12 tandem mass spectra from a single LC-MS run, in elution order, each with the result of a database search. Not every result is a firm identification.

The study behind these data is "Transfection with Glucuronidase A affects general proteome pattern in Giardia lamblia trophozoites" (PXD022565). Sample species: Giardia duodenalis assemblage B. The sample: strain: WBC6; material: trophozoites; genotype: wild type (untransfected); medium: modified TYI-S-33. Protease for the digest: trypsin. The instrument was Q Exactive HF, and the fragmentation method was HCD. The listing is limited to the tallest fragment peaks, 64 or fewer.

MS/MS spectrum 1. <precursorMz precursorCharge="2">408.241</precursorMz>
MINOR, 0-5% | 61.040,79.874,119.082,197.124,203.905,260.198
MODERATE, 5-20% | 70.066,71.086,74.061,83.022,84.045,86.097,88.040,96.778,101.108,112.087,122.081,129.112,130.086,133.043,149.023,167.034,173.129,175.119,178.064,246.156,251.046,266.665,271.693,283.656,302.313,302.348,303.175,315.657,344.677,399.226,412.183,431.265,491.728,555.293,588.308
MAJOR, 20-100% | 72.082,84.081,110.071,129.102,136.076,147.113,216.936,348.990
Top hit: KVAAAEAR, 0.65; or none of these, 0.35
Precursor neutral mass: 814.467 Da
Fragment assignments: y1 = 175.119 | y2 = 246.156 | y6 = 588.308 | a1 = 101.108 | imm V = 72.082 | imm E-H2O = 84.045 | imm K-NH3 = 84.081 | imm R-NH3 = 112.087 | imm R = 129.112

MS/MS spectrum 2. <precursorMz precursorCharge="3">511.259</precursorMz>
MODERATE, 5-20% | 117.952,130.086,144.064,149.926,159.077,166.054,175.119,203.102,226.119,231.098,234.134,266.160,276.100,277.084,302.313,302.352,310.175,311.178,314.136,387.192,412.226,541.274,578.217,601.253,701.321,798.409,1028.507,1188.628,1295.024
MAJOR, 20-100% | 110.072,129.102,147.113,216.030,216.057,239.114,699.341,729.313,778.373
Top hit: HTHKTEVSAHQEK, 0.98
Modifications: none
Formula: C64H102N22O22
Share of listed intensity explained: 44%
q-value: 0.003
Precursor neutral mass: 1530.755 Da
Fragment assignments: y1 = 147.113 | y4 = 541.274 | y6 = 699.341 | y7 = 798.409 | y9 = 1028.507 | b2 = 239.114 | y1-H2O = 129.102 | y1-NH3 = 130.086 | imm H = 110.072

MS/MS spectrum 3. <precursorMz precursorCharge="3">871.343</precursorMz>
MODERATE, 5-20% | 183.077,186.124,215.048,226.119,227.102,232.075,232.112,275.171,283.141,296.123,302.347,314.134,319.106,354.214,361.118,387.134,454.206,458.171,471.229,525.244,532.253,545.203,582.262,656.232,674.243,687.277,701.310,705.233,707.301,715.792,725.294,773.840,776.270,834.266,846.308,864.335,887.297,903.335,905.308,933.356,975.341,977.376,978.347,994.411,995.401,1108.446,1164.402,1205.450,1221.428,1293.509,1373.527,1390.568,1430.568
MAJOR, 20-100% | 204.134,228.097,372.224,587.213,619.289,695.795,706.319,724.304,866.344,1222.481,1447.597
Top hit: not identified
Precursor neutral mass: 2611.007 Da
Some peaks fit a peptide that may have been co-isolated: AC[Carbamidomethyl]SPEC[Carbamidomethyl]AEC[Carbamidomethyl]VGPANNQC[Carbamidomethyl]SSC[Carbamidomethyl]PAGK (3+, m/z 871.01): y2 = 204.134 | b2 = 232.075 | y3 = 275.171 | b3 = 319.106 | y4 = 372.224 | y5 = 532.253 | b5 = 545.203 | y6 = 619.289 | b6 = 705.233 | y7 = 706.319 | b7 = 776.270 | y8 = 866.344 | b8 = 905.308 | y9 = 994.411 | y10 = 1108.446 | b11 = 1221.428 | y14 = 1447.597

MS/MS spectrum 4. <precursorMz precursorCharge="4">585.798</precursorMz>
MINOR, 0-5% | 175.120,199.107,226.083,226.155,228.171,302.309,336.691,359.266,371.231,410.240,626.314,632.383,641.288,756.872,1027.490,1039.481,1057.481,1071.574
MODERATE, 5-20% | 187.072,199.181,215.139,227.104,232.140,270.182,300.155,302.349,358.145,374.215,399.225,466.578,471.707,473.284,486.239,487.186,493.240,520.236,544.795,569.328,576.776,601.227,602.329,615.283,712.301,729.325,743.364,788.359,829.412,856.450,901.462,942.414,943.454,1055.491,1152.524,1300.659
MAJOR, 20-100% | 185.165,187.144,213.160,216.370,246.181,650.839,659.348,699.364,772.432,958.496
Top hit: TLKPEMENPPDAGRGDC[Carbamidomethyl]IIVK, 0.90
Modifications: carbamidomethylation on C17
Formula: C99H166N28O33S2
Share of listed intensity explained: 30%
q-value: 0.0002
Precursor neutral mass: 2339.163 Da
Fragment assignments: y2 = 246.181 | y3 = 359.266 | y5 = 632.383 | y10^2+ = 544.795 | y12 = 1300.659 | y12^2+ = 650.839 | y13^2+ = 699.364 | y13^3+ = 466.578 | b2 = 215.139 | b5 = 569.328 | b7 = 829.412 | b8 = 943.454 | y2-H2O = 228.171 | b19-NH3^2+ = 1039.481 | a2 = 187.144 | int. PEM = 358.145 | int. KPEM = 486.239 | int. PEME = 487.186 | int. PEMEN = 601.227
Another precursor seems to contribute: VIGEIGEVAAGR (2+, m/z 585.83): y1 = 175.120 | b2 = 213.160 | y2 = 232.140 | b3 = 270.182 | y4 = 374.215 | b4 = 399.225 | y5 = 473.284 | y6 = 602.329 | y7 = 659.348 | y8 = 772.432 | y10 = 958.496 | y11 = 1071.574

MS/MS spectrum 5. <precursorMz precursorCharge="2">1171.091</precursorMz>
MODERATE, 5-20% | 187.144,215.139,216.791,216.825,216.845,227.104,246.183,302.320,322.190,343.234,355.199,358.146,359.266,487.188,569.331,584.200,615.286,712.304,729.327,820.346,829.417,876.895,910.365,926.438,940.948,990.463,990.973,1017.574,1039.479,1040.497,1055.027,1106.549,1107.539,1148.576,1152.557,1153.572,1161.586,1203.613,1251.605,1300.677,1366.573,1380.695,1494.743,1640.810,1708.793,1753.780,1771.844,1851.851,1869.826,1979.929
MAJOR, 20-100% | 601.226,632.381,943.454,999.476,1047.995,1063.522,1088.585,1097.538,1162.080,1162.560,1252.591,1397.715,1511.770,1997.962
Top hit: unidentified
Precursor neutral mass: 2340.167 Da

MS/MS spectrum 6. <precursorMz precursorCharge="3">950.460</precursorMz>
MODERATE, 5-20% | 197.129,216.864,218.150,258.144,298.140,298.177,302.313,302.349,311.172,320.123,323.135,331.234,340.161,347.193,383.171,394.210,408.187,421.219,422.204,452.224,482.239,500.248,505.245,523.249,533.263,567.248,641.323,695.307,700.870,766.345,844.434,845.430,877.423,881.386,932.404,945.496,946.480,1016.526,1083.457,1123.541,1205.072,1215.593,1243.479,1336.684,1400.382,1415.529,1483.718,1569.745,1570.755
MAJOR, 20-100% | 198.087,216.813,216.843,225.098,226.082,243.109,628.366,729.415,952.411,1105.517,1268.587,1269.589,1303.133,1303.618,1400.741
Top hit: no reliable match
Precursor neutral mass: 2848.358 Da
Some peaks fit a peptide that may have been co-isolated: YSSFGDC[Carbamidomethyl]MADAQDYNR (2+, m/z 950.37): y3 = 452.224 | y5 = 695.307 | y6 = 766.345 | y8 = 952.411 | y9 = 1083.457 | y10 = 1243.479 | y12 = 1415.529

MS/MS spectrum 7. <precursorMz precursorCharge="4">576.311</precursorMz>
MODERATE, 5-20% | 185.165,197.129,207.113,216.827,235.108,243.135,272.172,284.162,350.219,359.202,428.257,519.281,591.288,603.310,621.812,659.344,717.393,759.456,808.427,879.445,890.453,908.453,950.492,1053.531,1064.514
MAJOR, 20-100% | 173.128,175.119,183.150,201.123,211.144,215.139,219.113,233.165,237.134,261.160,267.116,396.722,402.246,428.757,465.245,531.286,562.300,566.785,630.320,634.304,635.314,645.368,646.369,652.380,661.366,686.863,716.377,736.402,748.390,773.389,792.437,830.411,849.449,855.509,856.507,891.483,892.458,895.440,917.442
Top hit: no peptide assigned
Precursor neutral mass: 2301.215 Da

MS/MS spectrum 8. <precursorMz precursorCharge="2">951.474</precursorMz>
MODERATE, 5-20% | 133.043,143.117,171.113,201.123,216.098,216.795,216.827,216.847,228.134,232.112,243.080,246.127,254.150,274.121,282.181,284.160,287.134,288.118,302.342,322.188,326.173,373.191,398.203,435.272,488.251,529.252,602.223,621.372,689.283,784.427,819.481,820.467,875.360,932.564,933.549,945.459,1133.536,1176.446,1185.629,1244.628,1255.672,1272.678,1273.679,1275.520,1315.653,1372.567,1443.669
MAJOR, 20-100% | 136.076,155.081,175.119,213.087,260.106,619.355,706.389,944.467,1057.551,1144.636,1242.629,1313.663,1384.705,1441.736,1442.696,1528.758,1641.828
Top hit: unassigned
Precursor neutral mass: 1900.933 Da

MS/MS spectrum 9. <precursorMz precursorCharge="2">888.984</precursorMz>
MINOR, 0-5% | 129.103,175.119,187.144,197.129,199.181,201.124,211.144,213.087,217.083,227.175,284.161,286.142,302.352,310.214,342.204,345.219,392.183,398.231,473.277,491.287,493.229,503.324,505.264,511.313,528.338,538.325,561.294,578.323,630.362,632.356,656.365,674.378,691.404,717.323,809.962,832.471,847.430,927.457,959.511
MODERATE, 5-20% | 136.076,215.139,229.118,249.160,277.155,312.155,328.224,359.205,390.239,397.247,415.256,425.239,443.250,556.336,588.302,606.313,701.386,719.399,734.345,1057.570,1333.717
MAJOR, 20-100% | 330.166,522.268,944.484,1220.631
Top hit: no confident match
Precursor neutral mass: 1775.953 Da

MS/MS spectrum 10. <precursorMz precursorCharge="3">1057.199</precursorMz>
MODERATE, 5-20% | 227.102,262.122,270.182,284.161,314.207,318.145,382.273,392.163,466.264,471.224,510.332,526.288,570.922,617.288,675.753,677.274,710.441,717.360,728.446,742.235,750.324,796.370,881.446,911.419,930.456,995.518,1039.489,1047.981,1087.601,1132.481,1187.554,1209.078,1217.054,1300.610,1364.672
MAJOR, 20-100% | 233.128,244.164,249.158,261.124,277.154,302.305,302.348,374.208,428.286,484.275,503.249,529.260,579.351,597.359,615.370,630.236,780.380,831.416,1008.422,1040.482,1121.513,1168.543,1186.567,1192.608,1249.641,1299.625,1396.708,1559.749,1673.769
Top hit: SLLSTLLSSESYTIDPYLEPENSSDPLAK, 0.50; or SLLSTLLSSESYTINPYLEPENSSDPLAK selected as M+1, 0.35
Precursor neutral mass: 3168.575 Da
Fragment assignments, assuming the first: y4 = 428.286 | y8 = 831.416 | y10^2+ = 529.260 | y11 = 1186.567 | y12 = 1299.625 | y14 = 1559.749 | y14^2+ = 780.380 | b3 = 314.207 | b6 = 615.370 | b7 = 728.446 | y5-NH3 = 526.288 | y10-H2O = 1039.489 | y10-NH3 = 1040.482 | y11-H2O = 1168.543 | b5-H2O = 484.275 | b6-H2O = 597.359 | b7-H2O = 710.441 | b13-H2O = 1364.672 | int. PYL = 374.208 | int. PYLE = 503.249 | int. PENSSD = 630.236

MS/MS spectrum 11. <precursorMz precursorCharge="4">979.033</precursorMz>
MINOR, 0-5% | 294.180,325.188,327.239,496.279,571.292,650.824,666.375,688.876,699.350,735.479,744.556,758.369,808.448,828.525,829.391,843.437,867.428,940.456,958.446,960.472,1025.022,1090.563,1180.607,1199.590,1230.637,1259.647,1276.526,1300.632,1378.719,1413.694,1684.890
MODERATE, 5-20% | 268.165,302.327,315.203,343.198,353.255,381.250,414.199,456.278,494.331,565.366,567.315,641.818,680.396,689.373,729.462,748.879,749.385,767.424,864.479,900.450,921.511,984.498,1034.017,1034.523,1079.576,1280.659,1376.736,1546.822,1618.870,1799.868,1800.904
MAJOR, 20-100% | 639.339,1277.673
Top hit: none found
Precursor neutral mass: 3912.103 Da

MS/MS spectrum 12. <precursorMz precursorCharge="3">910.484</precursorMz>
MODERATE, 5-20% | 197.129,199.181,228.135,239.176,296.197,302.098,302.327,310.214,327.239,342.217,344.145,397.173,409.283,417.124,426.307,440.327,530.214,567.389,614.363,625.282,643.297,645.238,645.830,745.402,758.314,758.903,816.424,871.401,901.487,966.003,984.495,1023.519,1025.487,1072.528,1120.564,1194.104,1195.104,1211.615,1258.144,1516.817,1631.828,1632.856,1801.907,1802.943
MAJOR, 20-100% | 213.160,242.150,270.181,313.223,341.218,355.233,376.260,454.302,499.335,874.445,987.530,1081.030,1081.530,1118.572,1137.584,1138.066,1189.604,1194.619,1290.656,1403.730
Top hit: no reliable match
Precursor neutral mass: 2728.430 Da